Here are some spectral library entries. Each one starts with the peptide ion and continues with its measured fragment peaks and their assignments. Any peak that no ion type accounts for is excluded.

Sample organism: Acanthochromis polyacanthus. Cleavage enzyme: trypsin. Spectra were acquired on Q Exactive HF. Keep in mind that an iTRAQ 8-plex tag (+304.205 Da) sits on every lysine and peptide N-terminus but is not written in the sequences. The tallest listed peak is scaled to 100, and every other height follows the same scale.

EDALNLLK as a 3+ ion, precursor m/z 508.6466
[
Mz 102.055 int 20 ann immonium E
Mz 305.210 int 23 ann whole tag
Mz 434.252 int 7 ann b(1)
Mz 451.316 int 100 ann y(1)
Mz 549.280 int 25 ann b(2)
Mz 564.400 int 32 ann y(2)
Mz 620.319 int 44 ann b(3)
Mz 733.400 int 20 ann b(4)
Mz 847.443 int 35 ann b(5)
]
Probability correct: 0.99

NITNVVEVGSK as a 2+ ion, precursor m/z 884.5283
[
Mz 157.097 int 5 ann internal VG
Mz 305.211 int 26 ann whole tag
Mz 315.167 int 4 ann internal TNV
Mz 391.259 int 5 ann a(1)
Mz 419.253 int 100 ann b(1)
Mz 451.316 int 39 ann y(1)
Mz 504.343 int 23 ann a(2)
Mz 532.338 int 41 ann b(2)
Mz 538.349 int 17 ann y(2)
Mz 595.369 int 47 ann y(3)
Mz 615.380 int 7 ann b(3)-H2O
Mz 633.385 int 14 ann b(3)
Mz 694.438 int 24 ann y(4)
Mz 729.413 int 4 ann b(4)-H2O
Mz 747.428 int 38 ann b(4)
Mz 805.469 int 5 ann y(5)-H2O
Mz 823.480 int 20 ann y(5)
Mz 829.477 int 4 ann b(5)-NH3
Mz 846.497 int 44 ann b(5)
Mz 876.009 int 5 ann prec-NH3++
Mz 922.551 int 20 ann y(6)
Mz 945.567 int 25 ann b(6)
Mz 1021.619 int 5 ann y(7)
Mz 1046.609 int 4 ann a(7)
Mz 1074.607 int 31 ann b(7)
Mz 1135.652 int 6 ann y(8)
Mz 1173.676 int 15 ann b(8)
Mz 1230.694 int 5 ann b(9)
Mz 1236.706 int 13 ann y(9)
Mz 1349.794 int 6 ann y(10)
]
Probability correct: 0.99

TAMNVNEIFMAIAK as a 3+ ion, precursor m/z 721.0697
[
Mz 102.055 int 15 ann immonium E
Mz 104.053 int 19 ann immonium M
Mz 175.089 int 7 ann internal AM-CO
Mz 203.084 int 10 ann internal AM
Mz 214.118 int 9 ann internal NV
Mz 226.082 int 13 ann internal NE-H2O
Mz 233.163 int 7 ann internal IF-CO
Mz 244.092 int 43 ann internal NE
Mz 251.121 int 14 ann internal FM-CO
Mz 261.159 int 6 ann internal IF
Mz 279.116 int 17 ann internal FM
Mz 305.211 int 30 ann whole tag
Mz 316.169 int 6 ann internal MAI
Mz 350.152 int 10 ann internal FMA
Mz 406.256 int 13 ann b(1)
Mz 451.315 int 99 ann y(1)
Mz 477.296 int 18 ann b(2)
Mz 522.353 int 100 ann y(2)
Mz 608.330 int 15 ann b(3)
Mz 635.437 int 50 ann y(3)
Mz 706.472 int 32 ann y(4)
Mz 821.446 int 47 ann b(5)
Mz 837.519 int 16 ann y(5)
Mz 935.489 int 19 ann b(6)
Mz 984.577 int 17 ann y(6)
Mz 1064.530 int 92 ann b(7)
Mz 1177.612 int 31 ann b(8)
Mz 1324.672 int 9 ann b(9)
]
Probability correct: 0.99

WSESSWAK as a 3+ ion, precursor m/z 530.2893
[
Mz 102.055 int 10 ann immonium E
Mz 159.091 int 100 ann immonium W
Mz 305.210 int 22 ann whole tag
Mz 451.315 int 63 ann y(1)
Mz 463.292 int 6 ann a(1)
Mz 491.289 int 22 ann b(1)
Mz 522.353 int 44 ann y(2)
Mz 560.307 int 10 ann b(2)-H2O
Mz 578.319 int 9 ann b(2)
Mz 679.365 int 4 ann a(3)
Mz 707.362 int 13 ann b(3)
Mz 708.424 int 6 ann y(3)
Mz 776.379 int 8 ann b(4)-H2O
Mz 794.390 int 8 ann b(4)
Mz 853.425 int 5 ann a(5)
Mz 863.416 int 16 ann b(5)-H2O
Mz 881.423 int 10 ann b(5)
]
Probability correct: 0.99